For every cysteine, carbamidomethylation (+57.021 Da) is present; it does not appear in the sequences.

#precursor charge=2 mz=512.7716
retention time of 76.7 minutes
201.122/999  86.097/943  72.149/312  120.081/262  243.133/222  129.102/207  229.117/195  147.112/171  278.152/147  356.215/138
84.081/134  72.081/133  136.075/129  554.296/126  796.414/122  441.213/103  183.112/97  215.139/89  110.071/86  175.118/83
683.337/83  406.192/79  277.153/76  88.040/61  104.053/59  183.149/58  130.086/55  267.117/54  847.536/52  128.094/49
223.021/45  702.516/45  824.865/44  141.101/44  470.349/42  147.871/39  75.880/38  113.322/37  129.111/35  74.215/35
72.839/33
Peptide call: DLLELYMK (0.99)
Matched intensity: 72%
Bonds covered: 6 of 7
Observed mass: 1023.529 Da
Matched peaks:
147.11 → y1
278.15 → y2
441.21 → y3
554.30 → y4
683.34 → y5
796.41 → y6
229.12 → b2
129.10 → y1-H2O
130.09 → y1-NH3
88.04 → a1
201.12 → a2
215.14 → LE-CO internal
243.13 → LE internal
277.15 → LY internal
356.22 → LLE internal
406.19 → ELY internal
84.08 → immonium K-NH3
86.10 → immonium L/I
104.05 → immonium M
136.08 → immonium Y

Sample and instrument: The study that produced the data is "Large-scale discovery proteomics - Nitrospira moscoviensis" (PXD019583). The sample derives from Nitrospira moscoviensis. Experimental condition: run type: fraction series; strain: M-1; genome: NZ_CP011801.1; material: cells; medium: NOB mineral salts medium with nitrite; setting: membrane bioreactor, steady state; extract: soluble protein fraction, high pH reversed-phase fractionated; fraction: high pH fraction 8. The sample was digested using trypsin. The mass spectrometer used for acquisition was Q Exactive.